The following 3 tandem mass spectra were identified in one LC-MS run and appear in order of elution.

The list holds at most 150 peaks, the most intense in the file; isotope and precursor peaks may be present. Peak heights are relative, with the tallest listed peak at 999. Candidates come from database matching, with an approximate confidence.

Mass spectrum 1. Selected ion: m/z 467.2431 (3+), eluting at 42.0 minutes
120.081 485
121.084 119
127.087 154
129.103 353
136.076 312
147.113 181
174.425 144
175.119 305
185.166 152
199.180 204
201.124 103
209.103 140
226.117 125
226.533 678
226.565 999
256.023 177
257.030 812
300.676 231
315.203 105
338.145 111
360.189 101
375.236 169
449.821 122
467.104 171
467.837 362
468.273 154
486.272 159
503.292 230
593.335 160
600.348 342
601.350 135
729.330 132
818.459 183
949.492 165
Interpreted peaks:
175.119,y1 +R
375.236,y3 +SI
503.292,y4 +Q
600.348,y5 +P
300.676,y5^2+
818.459,y7 +FA
949.492,y8 +M
226.117,b4^2+
729.330,b6 +MF
486.272,y4-NH3
338.145,int EAH
120.081,F immonium
121.084,F immonium iso1
601.350,y5 iso1
Proposed peptide: IEAHMFAPQSIR - high, 98%
Bond coverage: 7 of 11
Neutral mass: 1398.707 Da

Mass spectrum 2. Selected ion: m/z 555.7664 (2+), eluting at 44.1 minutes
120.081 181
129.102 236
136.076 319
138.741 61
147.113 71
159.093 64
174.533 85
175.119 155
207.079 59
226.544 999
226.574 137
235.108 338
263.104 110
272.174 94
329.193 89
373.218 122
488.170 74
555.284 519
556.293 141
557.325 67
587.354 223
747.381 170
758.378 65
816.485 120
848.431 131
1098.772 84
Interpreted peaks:
175.119,y1 +R
272.174,y2 +P
373.218,y3 +T
587.354,y5 +TI
747.381,y6 +C[Carbamidomethyl]
848.431,y7 +T
263.104,b2 +DF
235.108,a2
120.081,F immonium
Proposed peptide: DFTC[Carbamidomethyl]TITPR - high, 99%
Bond coverage: 6 of 8
Neutral mass: 1109.518 Da

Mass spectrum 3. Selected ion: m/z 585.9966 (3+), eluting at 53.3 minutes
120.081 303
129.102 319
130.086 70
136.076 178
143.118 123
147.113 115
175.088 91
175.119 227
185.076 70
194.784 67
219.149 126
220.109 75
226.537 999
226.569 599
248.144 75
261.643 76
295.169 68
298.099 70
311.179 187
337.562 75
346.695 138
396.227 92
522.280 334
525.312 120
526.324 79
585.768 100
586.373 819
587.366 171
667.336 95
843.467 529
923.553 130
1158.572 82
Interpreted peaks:
147.113,y1 +K
522.280,b4
261.643,b4^2+
311.179,b5^2+ +V
346.695,b6^2+ +A
396.227,b7^2+ +V
129.102,y1-H2O
130.086,y1-NH3
120.081,b2-NH3^2+
136.076,Y immonium
Proposed peptide: VREHVAVDLNSILYK - fairly high, 90%
Bond coverage: 5 of 14
Neutral mass: 1754.968 Da

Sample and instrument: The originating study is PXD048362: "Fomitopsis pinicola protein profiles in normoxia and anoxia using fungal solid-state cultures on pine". The sample analysed here came from Fomitopsis pinicola. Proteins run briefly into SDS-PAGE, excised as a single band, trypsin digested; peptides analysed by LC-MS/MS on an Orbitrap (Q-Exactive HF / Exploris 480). Proteins were cut into peptides with trypsin. Measured on Orbitrap Exploris 480.